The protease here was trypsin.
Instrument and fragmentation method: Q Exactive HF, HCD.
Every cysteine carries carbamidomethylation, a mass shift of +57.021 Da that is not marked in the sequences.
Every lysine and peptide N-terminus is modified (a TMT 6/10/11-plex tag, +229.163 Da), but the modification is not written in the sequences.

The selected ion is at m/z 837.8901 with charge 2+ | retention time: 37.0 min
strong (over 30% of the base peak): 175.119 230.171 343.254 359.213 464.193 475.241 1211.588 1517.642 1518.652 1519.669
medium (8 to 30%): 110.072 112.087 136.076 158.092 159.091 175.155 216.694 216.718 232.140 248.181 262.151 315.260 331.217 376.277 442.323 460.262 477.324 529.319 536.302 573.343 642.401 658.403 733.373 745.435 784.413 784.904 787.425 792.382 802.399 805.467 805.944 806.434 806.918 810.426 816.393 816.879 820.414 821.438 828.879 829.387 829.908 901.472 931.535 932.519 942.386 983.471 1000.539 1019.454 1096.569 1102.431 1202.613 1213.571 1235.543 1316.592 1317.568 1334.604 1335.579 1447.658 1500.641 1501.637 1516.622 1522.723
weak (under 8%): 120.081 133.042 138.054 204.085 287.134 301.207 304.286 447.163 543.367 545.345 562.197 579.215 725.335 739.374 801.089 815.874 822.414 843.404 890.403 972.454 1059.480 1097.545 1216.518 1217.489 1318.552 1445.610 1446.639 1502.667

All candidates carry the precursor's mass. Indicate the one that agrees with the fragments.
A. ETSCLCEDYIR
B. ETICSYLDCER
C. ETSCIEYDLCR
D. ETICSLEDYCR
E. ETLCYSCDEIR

B fits best. b and y ions matched in the spectrum: 5 for A, 14 for B, 5 for C, 9 for D and 9 for E.

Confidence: secure
Fragment assignments:
230.171 tag ion
175.119 y1
464.193 y3
359.213 b1
1211.588 b8
829.387 prec-17^2+
460.262 b2
820.414 b5
573.343 b3
136.076 imm(Y)
331.217 a1
828.879 prec-18^2+
1102.431 y8
983.471 b6
733.373 b4
1096.569 b7
112.087 imm(R-17)
158.092 y1-17
1501.637 b10 13C
942.386 y7
802.399 b5-18
1500.641 b10
133.042 imm(C(cam))
545.345 a3
447.163 y3-17
562.197 y4-17
579.215 y4
287.134 y2-17